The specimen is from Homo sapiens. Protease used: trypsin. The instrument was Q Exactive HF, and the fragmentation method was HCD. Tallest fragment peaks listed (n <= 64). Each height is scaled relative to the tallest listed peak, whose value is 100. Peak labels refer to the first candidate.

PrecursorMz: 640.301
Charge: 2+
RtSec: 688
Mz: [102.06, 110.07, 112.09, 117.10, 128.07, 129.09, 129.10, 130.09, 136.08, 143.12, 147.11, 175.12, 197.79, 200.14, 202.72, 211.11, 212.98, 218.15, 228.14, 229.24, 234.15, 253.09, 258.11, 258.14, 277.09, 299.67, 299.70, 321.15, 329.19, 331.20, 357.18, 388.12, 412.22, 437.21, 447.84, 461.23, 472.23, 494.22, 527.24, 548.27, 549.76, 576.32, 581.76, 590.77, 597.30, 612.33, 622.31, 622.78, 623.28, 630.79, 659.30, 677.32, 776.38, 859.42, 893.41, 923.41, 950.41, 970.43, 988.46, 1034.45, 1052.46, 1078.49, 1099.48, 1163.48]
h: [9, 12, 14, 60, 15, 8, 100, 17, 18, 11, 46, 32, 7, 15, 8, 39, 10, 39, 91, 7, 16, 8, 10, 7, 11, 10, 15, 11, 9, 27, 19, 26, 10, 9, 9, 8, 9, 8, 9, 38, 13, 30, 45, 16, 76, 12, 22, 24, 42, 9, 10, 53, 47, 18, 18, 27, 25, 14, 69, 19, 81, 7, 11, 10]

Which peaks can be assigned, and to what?
y(1) at 147.11, y(2) at 218.15, y(4) at 461.23, y(5) at 548.27, y(6) at 677.32, y(7) at 776.38, y(8) at 923.41, y(9) at 1052.46, y(10)(2+) at 590.77, b(2) at 228.14, b(3) at 357.18, y(1)-H2O at 129.10, y(1)-NH3 at 130.09, y(6)-H2O at 659.30, y(8)-CH4SO at 859.42, y(9)-CH4SO at 988.46, y(9)-H2O at 1034.45, y(10)-NH3 at 1163.48, y(10)-H2O(2+) at 581.76, b(2)-NH3 at 211.11, a(2) at 200.14, a(3) at 329.19, internal-QE at 258.11, internal-EM[Oxidation] at 277.09, immonium E at 102.06

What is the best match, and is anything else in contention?
VQEM[Oxidation]VESNEAK 99%

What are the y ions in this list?
y1, y2, y4, y5, y6, y7, y8, y9 and y10.